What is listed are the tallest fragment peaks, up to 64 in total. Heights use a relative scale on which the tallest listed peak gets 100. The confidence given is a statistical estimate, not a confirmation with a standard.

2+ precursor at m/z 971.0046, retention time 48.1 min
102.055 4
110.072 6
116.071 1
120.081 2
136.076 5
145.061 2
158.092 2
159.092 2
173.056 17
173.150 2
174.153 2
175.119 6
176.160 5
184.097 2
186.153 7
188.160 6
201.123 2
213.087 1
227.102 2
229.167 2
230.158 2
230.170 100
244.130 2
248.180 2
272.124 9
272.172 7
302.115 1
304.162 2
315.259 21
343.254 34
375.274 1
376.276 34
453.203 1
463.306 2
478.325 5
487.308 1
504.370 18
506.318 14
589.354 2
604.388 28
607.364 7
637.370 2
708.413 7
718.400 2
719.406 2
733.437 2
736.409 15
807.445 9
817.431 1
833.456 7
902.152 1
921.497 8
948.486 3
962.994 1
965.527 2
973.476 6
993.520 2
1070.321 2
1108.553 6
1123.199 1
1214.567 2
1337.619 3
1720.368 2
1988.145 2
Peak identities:
102.055 → immonium E
136.076 → immonium Y
159.092 → immonium W
230.170 → cleaved tag
302.115 → WD internal
315.259 → a1
343.254 → b1
376.276 → y1
478.325 → a2
506.318 → b2
589.354 → b3-H2O
604.388 → y2
607.364 → b3
708.413 → a4
718.400 → b4-H2O
719.406 → y3
736.409 → b4
807.445 → b5
833.456 → y4
948.486 → y5
965.527 → a6
993.520 → b6
1108.553 → b7
1337.619 → b9
Putative peptide: [+229.1629]-LYTEAWDNDK[+100.0160]K[+229.1629] (90%)
Formula: C82[13C]8H135N17[15N]2O28; Calculated monoisotopic mass: 1939.9933 Da; Mass error: +0.7 ppm; Explained intensity: 68%; Bonds covered: 10 of 10; Protein: Nebulin (Neb, A0A571BF58); Residues: 3689-3699; Taxon: Mus musculus; Observed mass: 1939.995 Da; Order not shown by the fragments: none

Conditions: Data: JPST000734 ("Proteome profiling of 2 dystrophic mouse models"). Origin (species): Mus musculus. Sample conditions: strain: C57BL/6 background; material: tibialis anterior muscle; health: mixed: healthy and Duchenne muscular dystrophy models; time: 16 weeks of age; multiplexed genotypes: wild type, mdx, mdx52 (3 mice each); fraction: IEF fraction 19. The protease here was trypsin. The peptide ions were fragmented by HCD; the mass spectrometer was Q Exactive.